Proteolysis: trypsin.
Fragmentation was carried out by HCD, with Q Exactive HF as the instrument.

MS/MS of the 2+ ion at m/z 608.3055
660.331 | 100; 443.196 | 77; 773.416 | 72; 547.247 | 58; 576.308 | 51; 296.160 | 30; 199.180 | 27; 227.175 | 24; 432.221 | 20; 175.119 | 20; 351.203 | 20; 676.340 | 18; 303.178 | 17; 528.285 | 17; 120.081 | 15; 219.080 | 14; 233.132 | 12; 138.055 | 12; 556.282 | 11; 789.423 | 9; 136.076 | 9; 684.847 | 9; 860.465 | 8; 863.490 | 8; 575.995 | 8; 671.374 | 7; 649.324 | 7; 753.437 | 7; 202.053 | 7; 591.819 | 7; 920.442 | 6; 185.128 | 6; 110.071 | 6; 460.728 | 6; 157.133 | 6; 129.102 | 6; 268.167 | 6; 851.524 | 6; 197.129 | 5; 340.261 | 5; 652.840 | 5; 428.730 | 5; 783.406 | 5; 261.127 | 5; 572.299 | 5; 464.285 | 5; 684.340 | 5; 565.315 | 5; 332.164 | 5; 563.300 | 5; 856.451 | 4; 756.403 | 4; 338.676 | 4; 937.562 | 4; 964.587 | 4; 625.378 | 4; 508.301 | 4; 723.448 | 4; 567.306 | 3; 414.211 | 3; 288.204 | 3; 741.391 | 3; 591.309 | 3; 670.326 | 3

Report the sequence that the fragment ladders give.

Precursor at m/z 608.3055 and 2+, hence neutral mass 1214.596 Da.

y series, C-terminal residue first, counted from water plus a proton (19.018):
y1 175.119: +156.101 = R
y2 303.178: +128.059 = Q
y3 432.221: +129.043 = E
y4 547.247: +115.026 = D
y5 660.331: +113.084 = L/I
y6 773.416: +113.085 = L/I
y7 920.442: +147.026 = M(+15.99)
The last y ion falls 295.16 short of MH+, which corresponds to residues left unassigned

b ladder from the N-terminus, baseline proton = 1.007:
b ion 296.160: +295.153 = residues left unassigned
b ion 443.196: +147.036 = M(+15.99)
b ion 556.282: +113.086 = L/I

That gives <gap 295.153>M(+15.99)LLDEQR; these steps do not settle the rest. L is written for L/I.

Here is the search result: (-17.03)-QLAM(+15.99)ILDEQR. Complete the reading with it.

(-17.03)-QLA accounts for the 295.153 gap (calc. 295.153).
The whole peptide comes to 1214.597 Da, against 1214.596 measured.

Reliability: 99%
Assignments: int LA-28 = 157.133, y1 = 175.119, int LA = 185.128, a2 = 197.129, int IL-28 = 199.180, int AM(+15.99) = 219.080, int IL = 227.175, int M(+15.99)I-28 = 233.132, int M(+15.99)I = 261.127, a3 = 268.167, b3 = 296.160, y2 = 303.178, int LAM(+15.99) = 332.164, y3-18 = 414.211, y7-64(2+) = 428.730, y3 = 432.221, b4 = 443.196, y7(2+) = 460.728, a5 = 528.285, y4 = 547.247, b5 = 556.282, p-64(2+) = 576.308, y5 = 660.331, y6 = 773.416, y7-64 = 856.451, y7 = 920.442